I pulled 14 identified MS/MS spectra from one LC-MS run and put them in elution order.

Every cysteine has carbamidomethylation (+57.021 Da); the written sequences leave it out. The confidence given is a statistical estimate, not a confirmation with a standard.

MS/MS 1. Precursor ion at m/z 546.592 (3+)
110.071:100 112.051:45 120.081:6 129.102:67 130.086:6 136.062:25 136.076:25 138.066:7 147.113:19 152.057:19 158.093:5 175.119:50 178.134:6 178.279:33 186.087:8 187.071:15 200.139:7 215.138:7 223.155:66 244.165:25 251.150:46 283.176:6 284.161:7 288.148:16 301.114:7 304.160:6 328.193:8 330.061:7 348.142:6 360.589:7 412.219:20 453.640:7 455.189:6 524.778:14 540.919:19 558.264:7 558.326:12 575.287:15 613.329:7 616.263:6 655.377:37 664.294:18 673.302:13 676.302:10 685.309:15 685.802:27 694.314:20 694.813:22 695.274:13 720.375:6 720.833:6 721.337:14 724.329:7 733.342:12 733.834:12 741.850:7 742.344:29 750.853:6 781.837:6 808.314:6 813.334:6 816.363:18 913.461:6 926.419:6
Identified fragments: 110.07 [Imm-H], 120.08 [Imm-F], 136.08 [Imm-Y], 158.09 [y1-NH3], 175.12 [y1], 223.16 [a2], 251.15 [b2], 288.15 [y4²⁺], 304.16 [y2], 540.92 [parent-NH3³⁺], 558.26 [y4-NH3], 575.29 [y4], 685.31 [y10-H2O²⁺], 685.80 [y10-NH3²⁺], 694.31 [y10²⁺], 694.81 [y10²⁺+i], 741.85 [y11-H2O²⁺], 742.34 [y11-NH3²⁺], 750.85 [y11²⁺]
Possible sequences:
* HLYFACRDDRER 90%

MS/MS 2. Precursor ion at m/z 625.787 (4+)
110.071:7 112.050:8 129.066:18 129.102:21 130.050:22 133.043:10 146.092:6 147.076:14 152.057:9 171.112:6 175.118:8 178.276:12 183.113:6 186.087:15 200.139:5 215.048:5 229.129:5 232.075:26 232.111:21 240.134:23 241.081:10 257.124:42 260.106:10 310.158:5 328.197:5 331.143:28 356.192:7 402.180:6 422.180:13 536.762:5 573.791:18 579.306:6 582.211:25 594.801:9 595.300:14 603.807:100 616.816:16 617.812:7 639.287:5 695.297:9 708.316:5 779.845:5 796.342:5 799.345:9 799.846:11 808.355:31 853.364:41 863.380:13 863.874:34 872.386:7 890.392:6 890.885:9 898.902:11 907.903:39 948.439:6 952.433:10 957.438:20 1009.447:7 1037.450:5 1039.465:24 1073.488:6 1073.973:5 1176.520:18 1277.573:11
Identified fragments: 110.07 [Imm-H], 129.07 [b2], 133.04 [Imm-C(cam)], 171.11 [internal VA], 175.12 [y1], 186.09 [internal GQ], 229.13 [a3], 232.08 [internal AC], 232.11 [internal CV-CO], 257.12 [b3], 260.11 [internal CV], 328.20 [a4], 331.14 [internal VAC], 356.19 [b4], 402.18 [internal ACVA], 422.18 [y3], 582.21 [y4], 639.29 [y11²⁺], 695.30 [y5], 779.85 [y14²⁺], 796.34 [y6], 799.35 [y15-H2O²⁺], 799.85 [y15-NH3²⁺], 808.36 [y15²⁺], 853.36 [y7], 863.38 [y16-H2O²⁺], 863.87 [y16-NH3²⁺], 872.39 [y16²⁺], 898.90 [y17-H2O²⁺], 907.90 [y17²⁺], 948.44 [y18-H2O²⁺], 952.43 [y8], 957.44 [y18²⁺], 1037.45 [y19²⁺], 1039.47 [y9], 1176.52 [y10], 1277.57 [y11]
Possible sequences:
* AGQVACVAQGSGHTHSVGTICCSR 99%

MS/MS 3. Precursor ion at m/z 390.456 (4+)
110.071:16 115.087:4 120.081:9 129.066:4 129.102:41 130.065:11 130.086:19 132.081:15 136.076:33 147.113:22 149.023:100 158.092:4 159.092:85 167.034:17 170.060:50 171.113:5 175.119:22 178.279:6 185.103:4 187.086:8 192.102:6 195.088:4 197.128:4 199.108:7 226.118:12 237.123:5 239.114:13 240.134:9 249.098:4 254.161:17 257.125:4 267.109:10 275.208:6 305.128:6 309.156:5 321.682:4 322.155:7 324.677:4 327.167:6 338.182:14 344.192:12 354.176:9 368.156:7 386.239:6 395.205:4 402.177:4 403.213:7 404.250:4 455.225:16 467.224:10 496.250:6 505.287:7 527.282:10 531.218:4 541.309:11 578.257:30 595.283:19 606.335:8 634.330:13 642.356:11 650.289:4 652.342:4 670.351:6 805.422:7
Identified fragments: 110.07 [Imm-H], 129.10 [y1-H2O], 130.09 [y1-NH3], 136.08 [Imm-Y], 147.11 [y1], 159.09 [Imm-W], 171.11 [a2], 199.11 [b2], 275.21 [y2], 309.16 [b3-H2O], 321.68 [y5²⁺], 327.17 [b3], 354.18 [internal PQQ], 368.16 [internal THE], 386.24 [y3-H2O], 395.21 [internal HEK], 402.18 [internal YTH], 403.21 [y6²⁺], 404.25 [y3], 455.23 [b4], 496.25 [y7²⁺], 531.22 [internal YTHE], 541.31 [y4], 642.36 [y5], 805.42 [y6]
Possible sequences:
* TPQQLWYTHEKK 99%

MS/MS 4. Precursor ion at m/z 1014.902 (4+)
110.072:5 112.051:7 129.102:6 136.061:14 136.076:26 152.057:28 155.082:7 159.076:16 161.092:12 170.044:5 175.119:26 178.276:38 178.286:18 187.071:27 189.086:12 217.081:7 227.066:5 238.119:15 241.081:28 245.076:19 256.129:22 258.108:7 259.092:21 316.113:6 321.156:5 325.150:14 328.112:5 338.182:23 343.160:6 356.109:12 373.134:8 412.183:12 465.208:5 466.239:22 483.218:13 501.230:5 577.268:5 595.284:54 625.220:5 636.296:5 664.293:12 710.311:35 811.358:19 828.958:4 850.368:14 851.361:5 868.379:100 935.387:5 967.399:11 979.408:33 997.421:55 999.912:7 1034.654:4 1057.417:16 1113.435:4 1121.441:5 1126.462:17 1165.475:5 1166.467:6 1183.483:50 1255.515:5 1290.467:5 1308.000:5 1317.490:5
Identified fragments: 110.07 [Imm-H], 136.08 [Imm-Y], 155.08 [internal PG], 159.08 [internal GT], 161.09 [a2], 175.12 [y1], 187.07 [internal DA], 189.09 [b2], 217.08 [internal TD], 227.07 [internal ED-H2O], 238.12 [internal PGT-H2O], 241.08 [internal EE-H2O], 245.08 [internal ED], 256.13 [internal PGT], 258.11 [internal EQ], 259.09 [internal EE], 316.11 [internal EDA], 321.16 [y2-NH3], 325.15 [b4-H2O], 338.18 [y2], 343.16 [b4], 373.13 [internal NEE], 466.24 [y3], 501.23 [internal PGTSSA], 577.27 [y4-H2O], 595.28 [y4], 710.31 [y5], 811.36 [y6], 850.37 [y7-H2O], 851.36 [y7-NH3], 868.38 [y7], 979.41 [y8-H2O], 997.42 [y8], 1126.46 [y9], 1165.48 [y10-H2O], 1166.47 [y10-NH3], 1183.48 [y10]
Possible sequences:
* TSPGTSSAYTSDSPSSYHNEEDEEEDAGEEGTDEQYR 90%

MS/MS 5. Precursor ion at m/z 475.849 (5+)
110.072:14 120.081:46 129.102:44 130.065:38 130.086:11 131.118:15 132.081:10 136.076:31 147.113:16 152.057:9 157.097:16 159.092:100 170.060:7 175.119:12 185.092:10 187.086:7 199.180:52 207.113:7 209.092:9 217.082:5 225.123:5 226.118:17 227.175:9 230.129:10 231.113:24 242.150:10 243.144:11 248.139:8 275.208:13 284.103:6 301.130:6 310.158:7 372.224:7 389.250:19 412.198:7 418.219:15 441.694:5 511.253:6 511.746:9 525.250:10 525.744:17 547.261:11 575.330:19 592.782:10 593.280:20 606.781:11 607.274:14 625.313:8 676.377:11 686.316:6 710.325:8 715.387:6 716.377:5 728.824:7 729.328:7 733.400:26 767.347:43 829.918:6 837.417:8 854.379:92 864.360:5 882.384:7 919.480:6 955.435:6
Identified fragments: 110.07 [Imm-H], 120.08 [Imm-F], 129.10 [y1-H2O], 130.09 [y1-NH3], 136.08 [Imm-Y], 147.11 [y1], 159.09 [Imm-W], 199.18 [a2], 227.18 [b2], 275.21 [y2], 372.22 [y3-NH3], 389.25 [y3], 575.33 [y4], 625.31 [y15³⁺], 676.38 [y5], 715.39 [y6-H2O], 716.38 [y6-NH3], 733.40 [y6], 919.48 [y7]
Possible sequences:
* LLQFSENHRPAYWGTWNKK 99%

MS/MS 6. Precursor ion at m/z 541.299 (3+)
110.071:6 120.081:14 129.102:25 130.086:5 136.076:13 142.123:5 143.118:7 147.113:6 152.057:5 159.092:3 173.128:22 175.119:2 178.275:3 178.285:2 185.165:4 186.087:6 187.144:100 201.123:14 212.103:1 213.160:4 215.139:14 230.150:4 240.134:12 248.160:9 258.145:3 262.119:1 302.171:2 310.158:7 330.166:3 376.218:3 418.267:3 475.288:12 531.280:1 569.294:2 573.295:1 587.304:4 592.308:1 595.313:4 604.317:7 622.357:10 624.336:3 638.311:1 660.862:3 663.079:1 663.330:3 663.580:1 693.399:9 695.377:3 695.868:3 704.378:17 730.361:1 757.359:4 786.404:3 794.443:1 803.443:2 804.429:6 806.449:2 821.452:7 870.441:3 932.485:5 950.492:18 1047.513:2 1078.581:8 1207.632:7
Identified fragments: 120.08 [Imm-F], 129.10 [y1-H2O], 130.09 [y1-NH3], 147.11 [y1], 187.14 [a2], 201.12 [y4-NH3²⁺], 215.14 [b2], 230.15 [y2-H2O], 240.13 [internal EK-H2O], 248.16 [y2], 258.15 [internal EK], 262.12 [internal FGG], 302.17 [b3], 330.17 [internal SLE], 418.27 [y4], 475.29 [y5], 531.28 [y10-NH3²⁺], 595.31 [y11-H2O²⁺], 604.32 [y11²⁺], 622.36 [y6], 660.86 [y12²⁺], 693.40 [y7], 695.38 [y13-H2O²⁺], 695.87 [y13-NH3²⁺], 704.38 [y13²⁺], 803.44 [y8-H2O], 804.43 [y8-NH3], 821.45 [y8], 932.49 [y9-H2O], 950.49 [y9], 1078.58 [y10], 1207.63 [y11]
Possible sequences:
* TISLEKEQAFGGLTK 99%

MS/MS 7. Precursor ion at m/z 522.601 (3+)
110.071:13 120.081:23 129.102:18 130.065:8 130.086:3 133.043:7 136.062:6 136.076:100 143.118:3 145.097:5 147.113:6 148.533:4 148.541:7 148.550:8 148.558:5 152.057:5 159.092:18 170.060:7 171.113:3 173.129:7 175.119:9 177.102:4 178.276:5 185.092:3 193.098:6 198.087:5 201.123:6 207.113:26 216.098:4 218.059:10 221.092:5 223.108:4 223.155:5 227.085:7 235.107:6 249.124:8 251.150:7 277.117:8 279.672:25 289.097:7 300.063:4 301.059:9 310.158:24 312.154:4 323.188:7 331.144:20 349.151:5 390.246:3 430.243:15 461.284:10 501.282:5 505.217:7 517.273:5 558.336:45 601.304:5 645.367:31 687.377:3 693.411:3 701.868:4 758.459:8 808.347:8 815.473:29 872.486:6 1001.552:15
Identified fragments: 129.10 [y1-H2O], 130.09 [y1-NH3], 133.04 [Imm-C(cam)], 136.08 [Imm-Y], 143.12 [internal GL-CO], 147.11 [y1], 159.09 [Imm-W], 171.11 [internal GL], 173.13 [internal LS-CO], 185.09 [internal SP], 201.12 [internal LS], 207.11 [a2], 218.06 [internal CG], 235.11 [b2], 279.67 [y5²⁺], 289.10 [internal ACG], 323.19 [y6²⁺], 331.14 [internal CGL], 390.25 [y3], 461.28 [y4], 501.28 [y9²⁺], 558.34 [y5], 645.37 [y6], 701.87 [y13²⁺], 758.46 [y7], 808.35 [b7], 815.47 [y8], 1001.55 [y9]
Possible sequences:
* YACGLWGLSPASRK 99%

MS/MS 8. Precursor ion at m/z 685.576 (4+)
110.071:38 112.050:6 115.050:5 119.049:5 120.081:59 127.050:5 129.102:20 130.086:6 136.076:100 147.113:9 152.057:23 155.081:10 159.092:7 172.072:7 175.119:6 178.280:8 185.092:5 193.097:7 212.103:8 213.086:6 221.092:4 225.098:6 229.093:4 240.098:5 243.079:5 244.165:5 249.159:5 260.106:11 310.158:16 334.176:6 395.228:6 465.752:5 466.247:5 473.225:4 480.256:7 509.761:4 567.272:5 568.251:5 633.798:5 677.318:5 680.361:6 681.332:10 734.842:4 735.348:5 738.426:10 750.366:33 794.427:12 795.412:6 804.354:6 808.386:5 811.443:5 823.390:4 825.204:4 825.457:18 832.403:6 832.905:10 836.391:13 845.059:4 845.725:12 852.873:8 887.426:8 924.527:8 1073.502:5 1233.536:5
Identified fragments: 110.07 [Imm-H], 120.08 [Imm-F], 129.10 [y1-H2O], 130.09 [y1-NH3], 147.11 [y1], 159.09 [Imm-W], 212.10 [b2-H2O], 213.09 [b2-NH3], 395.23 [y3], 465.75 [b8-H2O²⁺], 466.25 [b8-NH3²⁺], 509.76 [b9-NH3²⁺], 567.27 [b5-H2O], 568.25 [b5-NH3], 750.37 [y6], 794.43 [b7-NH3], 804.35 [y13²⁺], 811.44 [b7], 852.87 [y14²⁺], 887.43 [y7], 1073.50 [y8], 1233.54 [y9]
Possible sequences:
* QTAHFLLHSPGMSVCWHPEETFK 90%

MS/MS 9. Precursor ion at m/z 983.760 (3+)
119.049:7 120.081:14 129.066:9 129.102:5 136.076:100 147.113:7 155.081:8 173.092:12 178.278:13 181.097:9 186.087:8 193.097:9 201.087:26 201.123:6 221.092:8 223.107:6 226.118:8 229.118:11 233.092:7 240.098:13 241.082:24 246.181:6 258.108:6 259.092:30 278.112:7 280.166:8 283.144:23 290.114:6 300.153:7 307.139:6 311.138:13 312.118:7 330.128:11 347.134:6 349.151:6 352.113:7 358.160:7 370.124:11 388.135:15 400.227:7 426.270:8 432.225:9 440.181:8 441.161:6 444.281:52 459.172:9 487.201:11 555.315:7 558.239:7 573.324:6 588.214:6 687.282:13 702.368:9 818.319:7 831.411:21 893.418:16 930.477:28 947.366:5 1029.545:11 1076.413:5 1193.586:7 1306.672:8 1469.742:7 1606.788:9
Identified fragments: 129.10 [y1-H2O], 147.11 [y1], 173.09 [a2], 201.09 [b2], 246.18 [y2], 300.15 [b3], 312.12 [internal EEA-H2O], 330.13 [internal EEA], 358.16 [internal EVE], 370.12 [internal EEE-H2O], 388.14 [internal EEE], 426.27 [y4-H2O], 444.28 [y4], 459.17 [internal EEEA], 487.20 [internal EVEE], 555.32 [y5-H2O], 558.24 [b5], 573.32 [y5], 687.28 [b6], 702.37 [y6], 818.32 [b7], 831.41 [y7], 930.48 [y8], 947.37 [b8], 1029.55 [y9], 1076.41 [b9]
Possible sequences:
* AEVEEEMEEEEAEEEQVVEEEPTVK 99%

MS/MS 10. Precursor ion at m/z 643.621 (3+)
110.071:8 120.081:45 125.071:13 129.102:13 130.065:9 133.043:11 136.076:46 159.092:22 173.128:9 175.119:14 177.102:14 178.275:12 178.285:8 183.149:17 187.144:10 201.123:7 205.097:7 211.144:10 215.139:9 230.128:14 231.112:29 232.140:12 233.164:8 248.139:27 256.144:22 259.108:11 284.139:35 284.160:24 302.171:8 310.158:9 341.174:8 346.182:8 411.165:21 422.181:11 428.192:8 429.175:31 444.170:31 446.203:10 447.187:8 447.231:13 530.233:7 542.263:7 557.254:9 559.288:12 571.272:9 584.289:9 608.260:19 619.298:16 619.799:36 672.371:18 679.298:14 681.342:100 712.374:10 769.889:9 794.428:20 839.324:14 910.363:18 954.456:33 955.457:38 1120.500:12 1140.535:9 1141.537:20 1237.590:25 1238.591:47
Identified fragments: 133.04 [Imm-C(cam)], 136.08 [Imm-Y], 159.09 [Imm-W], 175.12 [y1], 411.17 [y6-H2O²⁺], 422.18 [y3], 608.26 [y4], 679.30 [y5], 839.32 [y6], 910.36 [y7], 1120.50 [y9]
Possible sequences:
* STYCPSLPLACAWSCR 90%
Likely interfering peptide: QFSTLIPWCLPHTGNR/3 at m/z 642.99, with 346.18 [y3], 447.23 [y4], 584.29 [y5], 681.34 [y6], 794.43 [y7], 954.46 [y8], 1140.54 [y9], 1237.59 [y10]

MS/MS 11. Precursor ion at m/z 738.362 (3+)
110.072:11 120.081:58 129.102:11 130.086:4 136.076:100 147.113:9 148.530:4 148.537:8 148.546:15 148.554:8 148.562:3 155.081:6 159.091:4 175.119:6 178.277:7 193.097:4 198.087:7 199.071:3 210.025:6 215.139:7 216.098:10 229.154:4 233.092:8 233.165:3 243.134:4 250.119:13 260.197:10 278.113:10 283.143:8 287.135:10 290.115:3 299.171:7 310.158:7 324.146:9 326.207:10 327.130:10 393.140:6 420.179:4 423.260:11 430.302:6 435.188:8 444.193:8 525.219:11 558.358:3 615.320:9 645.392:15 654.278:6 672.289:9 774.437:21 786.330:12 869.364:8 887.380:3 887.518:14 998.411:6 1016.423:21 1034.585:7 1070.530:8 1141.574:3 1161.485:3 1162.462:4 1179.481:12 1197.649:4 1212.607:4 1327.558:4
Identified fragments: 110.07 [Imm-H], 120.08 [Imm-F], 129.10 [y1-H2O], 130.09 [y1-NH3], 136.08 [Imm-Y], 147.11 [y1], 159.09 [Imm-W], 198.09 [internal NT-H2O], 215.14 [internal LE-CO], 216.10 [internal NT], 243.13 [internal LE], 260.20 [y2], 287.14 [internal SQA], 299.17 [internal QAV], 324.15 [b2], 420.18 [b3-H2O], 430.30 [y4], 435.19 [b7-H2O²⁺], 444.19 [b7²⁺], 525.22 [b4], 558.36 [y5], 645.39 [y6], 654.28 [b5-H2O], 672.29 [b5], 774.44 [y7], 786.33 [b6], 869.36 [b7-H2O], 887.38 [b7], 887.52 [y8], 998.41 [b8-H2O], 1016.42 [b8], 1034.59 [y9], 1162.46 [b9-NH3], 1179.48 [b9], 1197.65 [y10]
Possible sequences:
* HWNSFNTEYFLESQAVIK 99%

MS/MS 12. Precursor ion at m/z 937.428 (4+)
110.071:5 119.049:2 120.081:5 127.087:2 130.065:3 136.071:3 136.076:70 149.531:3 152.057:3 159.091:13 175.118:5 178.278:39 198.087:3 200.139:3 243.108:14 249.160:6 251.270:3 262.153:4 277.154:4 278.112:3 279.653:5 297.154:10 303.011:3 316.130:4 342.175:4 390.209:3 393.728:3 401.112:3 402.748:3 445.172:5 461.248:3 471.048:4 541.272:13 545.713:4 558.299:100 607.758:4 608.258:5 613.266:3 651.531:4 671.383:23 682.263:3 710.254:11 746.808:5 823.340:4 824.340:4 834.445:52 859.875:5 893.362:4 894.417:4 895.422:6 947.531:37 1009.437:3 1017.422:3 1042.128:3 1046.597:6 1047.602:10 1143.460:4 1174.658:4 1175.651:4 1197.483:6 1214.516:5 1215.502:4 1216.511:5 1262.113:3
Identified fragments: 110.07 [Imm-H], 136.08 [Imm-Y], 159.09 [Imm-W], 175.12 [y1], 243.11 [internal NQ], 249.16 [internal LY-CO], 262.15 [y2], 277.15 [internal LY], 278.11 [internal YN], 279.65 [y5²⁺], 297.15 [internal PAQ], 316.13 [internal WE], 342.18 [internal NQV], 390.21 [y3], 445.17 [internal WEE], 461.25 [y4], 541.27 [y5-NH3], 558.30 [y5], 607.76 [b12²⁺], 608.26 [b12²⁺+i], 671.38 [y6], 710.25 [b7-NH3], 823.34 [b8-NH3], 834.45 [y7], 859.88 [b16²⁺], 947.53 [y8], 1046.60 [y9], 1174.66 [y10], 1175.65 [y10+i], 1197.48 [b12-NH3], 1214.52 [b12]
Possible sequences:
* QGMSHGELSSEAYNQVWEECYSQVLYLPAQSR 90%

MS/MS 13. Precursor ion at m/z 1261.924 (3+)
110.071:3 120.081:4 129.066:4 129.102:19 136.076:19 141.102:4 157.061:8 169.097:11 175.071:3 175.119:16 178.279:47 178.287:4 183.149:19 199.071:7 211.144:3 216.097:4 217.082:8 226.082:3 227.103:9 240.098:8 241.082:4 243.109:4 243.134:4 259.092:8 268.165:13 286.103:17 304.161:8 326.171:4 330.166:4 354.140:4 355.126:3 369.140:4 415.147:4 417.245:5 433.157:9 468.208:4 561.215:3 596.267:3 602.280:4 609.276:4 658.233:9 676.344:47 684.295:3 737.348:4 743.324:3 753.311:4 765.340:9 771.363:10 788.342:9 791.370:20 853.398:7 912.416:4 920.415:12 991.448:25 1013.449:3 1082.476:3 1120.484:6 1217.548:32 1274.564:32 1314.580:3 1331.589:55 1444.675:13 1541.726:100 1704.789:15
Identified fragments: 120.08 [Imm-F], 136.08 [Imm-Y], 157.06 [b2-H2O], 175.07 [b2], 175.12 [y1], 183.15 [internal PL-CO], 199.07 [internal SE-H2O], 211.14 [internal PL], 216.10 [internal SQ], 217.08 [internal SE], 227.10 [internal PE], 241.08 [internal EE-H2O], 243.11 [internal QN], 243.13 [internal LE], 259.09 [internal EE], 268.17 [internal PLG], 286.10 [b3-H2O], 304.16 [y2], 330.17 [y5-NH3²⁺], 415.15 [b4-H2O], 417.25 [y3], 433.16 [b4], 561.22 [b5], 609.28 [y10²⁺], 658.23 [b6-NH3], 676.34 [y5], 771.36 [y14²⁺], 788.34 [b7], 791.37 [y6], 920.42 [y7], 991.45 [y8], 1120.48 [y9], 1217.55 [y10], 1274.56 [y11], 1331.59 [y12], 1444.68 [y13], 1541.73 [y14], 1704.79 [y15]
Possible sequences:
* SSEEQNLESLITFKEESQYPLGGPEAEDQMLER 99%

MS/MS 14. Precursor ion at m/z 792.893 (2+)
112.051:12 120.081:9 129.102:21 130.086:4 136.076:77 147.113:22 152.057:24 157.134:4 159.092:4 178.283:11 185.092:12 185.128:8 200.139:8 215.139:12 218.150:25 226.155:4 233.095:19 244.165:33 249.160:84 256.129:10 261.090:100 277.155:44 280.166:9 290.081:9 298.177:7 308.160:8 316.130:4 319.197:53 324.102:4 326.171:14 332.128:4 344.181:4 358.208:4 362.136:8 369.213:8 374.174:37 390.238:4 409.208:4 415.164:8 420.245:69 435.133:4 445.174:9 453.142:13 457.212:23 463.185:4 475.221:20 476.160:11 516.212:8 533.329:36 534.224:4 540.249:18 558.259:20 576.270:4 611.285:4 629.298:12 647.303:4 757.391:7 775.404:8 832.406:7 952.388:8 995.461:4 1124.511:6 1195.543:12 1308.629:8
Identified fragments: 129.10 [y1-H2O], 130.09 [y1-NH3], 136.08 [Imm-Y], 147.11 [y1], 159.09 [Imm-W], 226.16 [y2-H2O], 244.17 [y2], 249.16 [a2], 277.16 [b2], 390.24 [b3], 435.13 [internal EYC-H2O], 453.14 [internal EYC], 476.16 [internal CEW], 832.41 [y6], 995.46 [y7], 1124.51 [y8], 1195.54 [y9], 1308.63 [y10]
Possible sequences:
* YLLAEYCEWLPK 99%

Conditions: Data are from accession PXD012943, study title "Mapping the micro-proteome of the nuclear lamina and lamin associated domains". Organism of origin: Mus musculus. Proteins were proteolysed with trypsin. Spectra were recorded on LTQ Orbitrap using HCD fragmentation.